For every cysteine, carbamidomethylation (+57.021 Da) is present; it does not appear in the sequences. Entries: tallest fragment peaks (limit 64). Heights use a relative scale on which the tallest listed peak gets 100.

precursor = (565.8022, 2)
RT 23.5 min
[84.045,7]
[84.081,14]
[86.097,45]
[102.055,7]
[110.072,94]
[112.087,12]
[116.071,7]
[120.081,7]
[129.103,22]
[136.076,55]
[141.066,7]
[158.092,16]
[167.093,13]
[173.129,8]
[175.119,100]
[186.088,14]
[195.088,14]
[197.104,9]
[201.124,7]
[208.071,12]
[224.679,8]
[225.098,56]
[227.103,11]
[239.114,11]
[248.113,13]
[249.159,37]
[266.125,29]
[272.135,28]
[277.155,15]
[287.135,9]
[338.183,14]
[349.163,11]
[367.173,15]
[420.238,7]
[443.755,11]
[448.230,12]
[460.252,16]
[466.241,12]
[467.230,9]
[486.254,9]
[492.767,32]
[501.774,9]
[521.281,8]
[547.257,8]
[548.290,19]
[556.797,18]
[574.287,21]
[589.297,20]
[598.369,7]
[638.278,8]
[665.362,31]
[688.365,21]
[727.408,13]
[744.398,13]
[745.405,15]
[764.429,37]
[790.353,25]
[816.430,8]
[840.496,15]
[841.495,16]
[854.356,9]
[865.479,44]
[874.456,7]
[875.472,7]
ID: AGHTVVVYER
Confidence in the match: high, 99%
Theoretical neutral mass: 1129.5880 Da | Backbone bonds with an ion: 6 of 9 | Protein: Glutamate synthase subunit beta (OGH68_08785, A0ABY6I3K6) | Residues: 166-175 | Organism: Streptomyces peucetius | Measured neutral mass: 1129.590 Da
Assigned peaks:
ion	m/z
y1	175.119
y3	467.230
y5	665.362
y6	764.429
y7	865.479
y8++	501.774
b3	266.125
b4	367.173
b5	466.241
y1-NH3	158.092
y2-NH3	287.135
y8-H2O++	492.767
y9-H2O++	521.281
b3-H2O	248.113
b4-H2O	349.163
b5-H2O	448.230
prec-H2O++	556.797
int(GH-CO)	167.093
int(TV-CO)	173.129
int(GH)	195.088
int(TV)	201.124
int(HT)	239.114
int(HTV)	338.183
imm E-H2O	84.045
imm E	102.055
imm H	110.072
imm R-NH3	112.087
imm Y	136.076

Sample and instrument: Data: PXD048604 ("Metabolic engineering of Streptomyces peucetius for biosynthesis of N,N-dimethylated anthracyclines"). Taxonomy: Streptomyces peucetius subsp. caesius. enzyme=trypsin. Acquired on Q Exactive HF with HCD.